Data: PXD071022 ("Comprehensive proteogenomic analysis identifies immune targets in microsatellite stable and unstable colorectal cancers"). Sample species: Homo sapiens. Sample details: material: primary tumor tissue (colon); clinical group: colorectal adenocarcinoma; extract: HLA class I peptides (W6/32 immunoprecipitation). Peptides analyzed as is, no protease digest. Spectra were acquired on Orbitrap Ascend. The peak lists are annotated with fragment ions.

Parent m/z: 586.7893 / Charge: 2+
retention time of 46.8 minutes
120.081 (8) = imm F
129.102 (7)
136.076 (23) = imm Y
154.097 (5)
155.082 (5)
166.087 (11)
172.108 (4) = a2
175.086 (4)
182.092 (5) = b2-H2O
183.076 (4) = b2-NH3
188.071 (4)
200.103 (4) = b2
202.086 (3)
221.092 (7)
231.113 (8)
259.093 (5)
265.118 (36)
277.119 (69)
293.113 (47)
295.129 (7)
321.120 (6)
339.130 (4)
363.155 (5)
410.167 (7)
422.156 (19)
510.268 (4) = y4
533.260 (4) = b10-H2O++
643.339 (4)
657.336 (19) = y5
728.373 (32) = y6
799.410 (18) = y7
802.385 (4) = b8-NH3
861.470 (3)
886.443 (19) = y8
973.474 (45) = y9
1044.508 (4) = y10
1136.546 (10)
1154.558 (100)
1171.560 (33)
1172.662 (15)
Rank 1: QASSAAFRYTA
How sure: almost certain, 99%
Molecular formula: C51H77N15O17
Calculated monoisotopic mass: 1171.5622 Da
Bond coverage: 7 of 10
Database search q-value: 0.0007
Source protein: Protein FAM168A (FAM168A, Q92567)
Species: Homo sapiens
Stretches of unproven order: R8-A11